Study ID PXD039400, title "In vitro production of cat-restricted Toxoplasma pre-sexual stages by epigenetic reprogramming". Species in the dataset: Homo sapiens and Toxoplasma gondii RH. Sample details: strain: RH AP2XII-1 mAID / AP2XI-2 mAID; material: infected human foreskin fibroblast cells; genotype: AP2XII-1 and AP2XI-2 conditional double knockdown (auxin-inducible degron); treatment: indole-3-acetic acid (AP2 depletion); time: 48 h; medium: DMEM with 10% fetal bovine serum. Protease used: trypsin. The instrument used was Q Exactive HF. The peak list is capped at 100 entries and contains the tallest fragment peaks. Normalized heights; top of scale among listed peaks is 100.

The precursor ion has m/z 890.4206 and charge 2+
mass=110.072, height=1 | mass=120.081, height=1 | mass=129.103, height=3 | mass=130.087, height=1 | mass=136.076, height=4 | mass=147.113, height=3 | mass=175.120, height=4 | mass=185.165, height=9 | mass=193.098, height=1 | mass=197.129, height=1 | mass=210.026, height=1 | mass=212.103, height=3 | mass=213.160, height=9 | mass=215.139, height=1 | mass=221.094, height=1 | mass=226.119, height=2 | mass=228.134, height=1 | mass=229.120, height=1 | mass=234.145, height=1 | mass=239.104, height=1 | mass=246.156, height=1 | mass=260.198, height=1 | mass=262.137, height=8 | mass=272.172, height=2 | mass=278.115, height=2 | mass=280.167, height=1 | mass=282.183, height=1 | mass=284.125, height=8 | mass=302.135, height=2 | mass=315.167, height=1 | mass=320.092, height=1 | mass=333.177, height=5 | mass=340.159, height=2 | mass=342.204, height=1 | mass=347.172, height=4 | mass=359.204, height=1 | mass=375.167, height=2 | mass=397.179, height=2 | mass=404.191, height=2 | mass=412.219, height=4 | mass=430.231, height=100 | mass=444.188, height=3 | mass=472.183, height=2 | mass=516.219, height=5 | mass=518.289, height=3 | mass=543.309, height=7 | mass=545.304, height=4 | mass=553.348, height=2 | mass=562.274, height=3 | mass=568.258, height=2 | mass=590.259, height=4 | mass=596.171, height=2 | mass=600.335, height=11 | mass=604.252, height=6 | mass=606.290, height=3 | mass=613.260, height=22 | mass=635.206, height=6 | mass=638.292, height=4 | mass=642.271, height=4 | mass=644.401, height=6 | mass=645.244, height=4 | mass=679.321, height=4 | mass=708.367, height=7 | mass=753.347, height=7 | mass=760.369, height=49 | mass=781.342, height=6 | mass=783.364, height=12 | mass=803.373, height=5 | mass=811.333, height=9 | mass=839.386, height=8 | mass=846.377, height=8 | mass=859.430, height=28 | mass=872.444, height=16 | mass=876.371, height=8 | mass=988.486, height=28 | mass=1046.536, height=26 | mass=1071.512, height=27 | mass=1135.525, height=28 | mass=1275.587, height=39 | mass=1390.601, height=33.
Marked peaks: y1 +K = 147.113, y2 +D = 262.137, y3 +A = 333.177, y4 +P = 430.231, y5 +L = 543.309, y6 +G = 600.335, y7 +C[+57.0215] = 760.369, y8 +V = 859.430, y9 +E = 988.486, y10 +M[+15.9949] = 1135.525, y10(2+) = 568.258, b2 +VL = 213.160, y1-H2O = 129.103, y1-NH3 = 130.087, y3-H2O = 315.167, y4-H2O = 412.219, y10-CH4SO = 1071.512, y13-CH4SO = 1390.601, a2 = 185.165, int. LD = 229.120, int. LPA = 282.183, int. PAD = 284.125, int. DGM[+15.9949] = 320.092, int. LLD = 342.204
Likeliest peptide: VLLDGM[+15.9949]M[+15.9949]EVC[+57.0215]GLPADK
Confidence in the match: near certain
PTMs: oxidation on M6, oxidation on M7 and carbamidomethylation on C10 | Monoisotopic mass: 1778.8253 Da | Bonds covered: 11 of 15 | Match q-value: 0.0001